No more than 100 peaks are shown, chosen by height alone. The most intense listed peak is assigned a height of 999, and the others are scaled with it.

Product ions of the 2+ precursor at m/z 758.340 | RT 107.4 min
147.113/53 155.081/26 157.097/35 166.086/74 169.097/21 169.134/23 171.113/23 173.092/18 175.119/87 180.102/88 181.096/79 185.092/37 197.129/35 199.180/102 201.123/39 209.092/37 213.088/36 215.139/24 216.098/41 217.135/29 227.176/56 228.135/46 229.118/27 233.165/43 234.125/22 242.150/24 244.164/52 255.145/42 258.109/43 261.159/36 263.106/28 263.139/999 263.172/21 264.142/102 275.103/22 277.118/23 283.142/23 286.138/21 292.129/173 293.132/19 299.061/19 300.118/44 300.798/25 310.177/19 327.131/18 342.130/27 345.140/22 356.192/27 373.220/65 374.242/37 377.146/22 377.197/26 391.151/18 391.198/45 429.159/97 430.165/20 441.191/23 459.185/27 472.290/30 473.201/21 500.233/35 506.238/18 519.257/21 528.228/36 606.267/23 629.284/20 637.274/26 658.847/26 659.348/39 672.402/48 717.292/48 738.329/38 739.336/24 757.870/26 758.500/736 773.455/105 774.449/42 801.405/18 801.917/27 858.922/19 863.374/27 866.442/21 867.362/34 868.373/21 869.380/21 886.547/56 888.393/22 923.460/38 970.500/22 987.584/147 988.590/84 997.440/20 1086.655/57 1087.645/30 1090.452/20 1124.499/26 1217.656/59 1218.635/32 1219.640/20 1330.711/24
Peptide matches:
1) YQVQSQENFEPF [confident]
Molecular formula: C69H94N16O23 | Matched intensity: 29% | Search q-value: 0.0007 | Measured neutral mass: 1514.665 Da | Peptide ends: one end was not made by the enzyme | Order not fixed by the main ion series: Y1-Q2, S5-F9
Identified fragments:
* 166.086 = y1
* 263.139 = y2
* 264.142 = y2 M+1
* 275.103 = b2-NH3
* 292.129 = b2
* 293.132 = b2 M+1
* 327.131 = int. SQE-H2O
* 345.140 = int. SQE
* 356.192 = int. QVQ
* 391.198 = b3
* 459.185 = int. SQEN
* 473.201 = int. QSQE
* 519.257 = b4
* 1124.499 = b9

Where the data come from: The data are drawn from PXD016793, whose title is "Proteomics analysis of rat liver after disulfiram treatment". The material is from Rattus norvegicus. Conditions of this sample: strain: Sprague-Dawley; material: liver; treatment: none (standard diet alone); dose: 0 mg/kg body weight; medium: standard diet; time: 12 weeks. Enzyme: trypsin. Run on Q Exactive, fragmented with HCD.